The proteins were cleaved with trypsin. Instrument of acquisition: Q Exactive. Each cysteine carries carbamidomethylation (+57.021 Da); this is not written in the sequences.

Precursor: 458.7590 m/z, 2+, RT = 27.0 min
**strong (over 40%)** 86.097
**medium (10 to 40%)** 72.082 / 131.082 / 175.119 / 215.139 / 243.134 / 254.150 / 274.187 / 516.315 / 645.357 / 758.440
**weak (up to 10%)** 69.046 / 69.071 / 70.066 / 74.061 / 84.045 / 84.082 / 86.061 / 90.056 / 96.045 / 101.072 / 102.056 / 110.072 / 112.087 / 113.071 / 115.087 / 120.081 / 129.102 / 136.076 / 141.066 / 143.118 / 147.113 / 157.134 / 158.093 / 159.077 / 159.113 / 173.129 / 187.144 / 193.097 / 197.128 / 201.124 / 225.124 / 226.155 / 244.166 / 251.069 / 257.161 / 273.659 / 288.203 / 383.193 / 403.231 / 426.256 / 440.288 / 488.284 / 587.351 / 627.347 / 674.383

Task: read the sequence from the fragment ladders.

The precursor at m/z 458.7590, charge 2+, has a neutral mass of 915.503 Da.

y ladder (C-terminus first), start = water + proton (19.018):
y1 175.119: +156.101 = R
y2 274.187: +99.068 = V
y3 403.231: +129.044 = E
y4 516.315: +113.084 = L/I
y5 645.357: +129.042 = E
y6 758.440: +113.083 = L/I
Remaining mass between the last y ion and MH+: 158.07 = a mass that would fit A + S, or G + T

What the steps support is <158.07>LELEVR; they leave the rest open. I and L are not distinguished.

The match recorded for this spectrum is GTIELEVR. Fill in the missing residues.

158.07 = GT (calculated 158.069)
The peptide's calculated mass is 915.503 Da.

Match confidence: 0.99
Interpreted peaks:
ion	m/z
immonium V	72.08
immonium T	74.06
immonium E-H2O	84.05
immonium L/I	86.10
immonium E	102.06
immonium R-NH3	112.09
a2	131.08
b2-H2O	141.07
y1-NH3	158.09
b2	159.08
y1	175.12
internal TI-CO	187.14
internal TI-H2O	197.13
internal TI	215.14
internal IE-H2O	225.12
internal IE	243.13
a3	244.17
b3-H2O	254.15
y2-NH3	257.16
y2	274.19
b4-H2O	383.19
y3	403.23
y4	516.32
y5-H2O	627.35
y5	645.36
y6	758.44